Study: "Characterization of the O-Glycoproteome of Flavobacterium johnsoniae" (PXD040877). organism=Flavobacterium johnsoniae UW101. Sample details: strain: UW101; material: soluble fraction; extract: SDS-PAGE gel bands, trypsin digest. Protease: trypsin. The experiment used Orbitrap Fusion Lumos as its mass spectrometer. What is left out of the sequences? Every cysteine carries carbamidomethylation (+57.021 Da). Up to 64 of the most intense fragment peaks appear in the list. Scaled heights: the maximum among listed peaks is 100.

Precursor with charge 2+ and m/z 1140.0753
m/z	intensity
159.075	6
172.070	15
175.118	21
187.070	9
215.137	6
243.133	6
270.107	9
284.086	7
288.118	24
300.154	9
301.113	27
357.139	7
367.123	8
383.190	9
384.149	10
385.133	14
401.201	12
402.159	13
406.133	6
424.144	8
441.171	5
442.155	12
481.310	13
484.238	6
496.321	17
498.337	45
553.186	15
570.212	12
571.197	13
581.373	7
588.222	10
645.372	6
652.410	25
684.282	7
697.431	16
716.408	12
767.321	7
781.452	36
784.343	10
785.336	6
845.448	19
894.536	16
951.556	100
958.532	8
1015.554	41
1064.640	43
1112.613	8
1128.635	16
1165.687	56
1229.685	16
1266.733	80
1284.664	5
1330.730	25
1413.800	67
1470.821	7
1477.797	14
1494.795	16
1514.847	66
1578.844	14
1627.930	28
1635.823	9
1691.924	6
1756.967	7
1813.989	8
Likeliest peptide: NGETGELTFTTLGIEAM(+15.99)PLLR
Estimated probability: 99%
Modifications: oxidation on M17
Molecular formula: C99H163N25O34S
Error: -6.8 ppm
Explained intensity: 85%
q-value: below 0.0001
Species: Flavobacterium johnsoniae
Stretches of unproven order: N1-G2, G5-E6, P18-L20
Ion assignments: 172.070 = b2, 175.118 = y1, 270.107 = int GET-H2O, 284.086 = b3-NH3, 288.118 = int GET, 300.154 = int GEL, 301.113 = b3, 384.149 = b4-H2O, 385.133 = b4-NH3, 401.201 = int TGEL, 402.159 = b4, 441.171 = b5-H2O, 442.155 = b5-NH3, 481.310 = y4-NH3, 498.337 = y4, 570.212 = b6-H2O, 571.197 = b6-NH3, 581.373 = y5-CH4SO, 588.222 = b6, 645.372 = y5, 652.410 = y6-CH4SO, 684.282 = b7-NH3, 716.408 = y6, 781.452 = y7-CH4SO, 784.343 = b8-H2O, 845.448 = y7, 894.536 = y8-CH4SO, 951.556 = y9-CH4SO, 958.532 = y8, 1015.554 = y9, 1064.640 = y10-CH4SO, 1128.635 = y10, 1165.687 = y11-CH4SO, 1229.685 = y11, 1266.733 = y12-CH4SO, 1330.730 = y12, 1413.800 = y13-CH4SO, 1477.797 = y13, 1514.847 = y14-CH4SO, 1578.844 = y14, 1627.930 = y15-CH4SO, 1691.924 = y15, 1756.967 = y16-CH4SO, 1813.989 = y17-CH4SO